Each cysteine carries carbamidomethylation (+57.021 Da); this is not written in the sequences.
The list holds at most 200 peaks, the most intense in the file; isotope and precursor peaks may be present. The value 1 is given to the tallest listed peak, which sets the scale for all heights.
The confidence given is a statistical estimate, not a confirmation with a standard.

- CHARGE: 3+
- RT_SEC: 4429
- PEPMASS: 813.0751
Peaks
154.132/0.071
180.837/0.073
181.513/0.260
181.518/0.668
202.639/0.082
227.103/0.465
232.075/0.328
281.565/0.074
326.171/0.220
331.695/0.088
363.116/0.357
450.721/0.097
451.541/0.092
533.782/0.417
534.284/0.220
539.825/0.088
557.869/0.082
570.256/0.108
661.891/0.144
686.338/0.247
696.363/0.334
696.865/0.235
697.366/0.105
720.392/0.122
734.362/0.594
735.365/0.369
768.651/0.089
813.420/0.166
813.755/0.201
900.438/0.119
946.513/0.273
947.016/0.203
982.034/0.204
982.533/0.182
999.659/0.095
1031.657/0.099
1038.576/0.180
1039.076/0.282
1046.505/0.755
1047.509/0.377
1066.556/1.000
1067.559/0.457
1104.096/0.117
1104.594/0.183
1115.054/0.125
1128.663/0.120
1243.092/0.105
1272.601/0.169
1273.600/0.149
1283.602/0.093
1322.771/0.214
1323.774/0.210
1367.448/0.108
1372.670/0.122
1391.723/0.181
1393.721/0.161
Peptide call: RLYWDPSQPEVPFNYDGLLK
How sure: 0.60
Neutral mass: 2436.203 Da
Fragment ions: y9 (1066.556), b8 (1046.505), b5 (734.362), y9 13C (1067.559), y9++ (533.782), b8 13C (1047.509), b5 13C (735.365), y12++ (696.363), b11++ (686.338), y12++ 13C (696.865), y9++ 13C (534.284), PEV internal (326.171), y12 (1391.723), b10 (1272.601), b10 13C (1273.600), b7-H2O (900.438), y12++ 13C2 (697.366), b7-H2O++ (450.721)

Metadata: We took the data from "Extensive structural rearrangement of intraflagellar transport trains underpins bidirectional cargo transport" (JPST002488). Sample: Chlamydomonas reinhardtii. The protease here was trypsin. Mass spectrometer: Orbitrap Eclipse.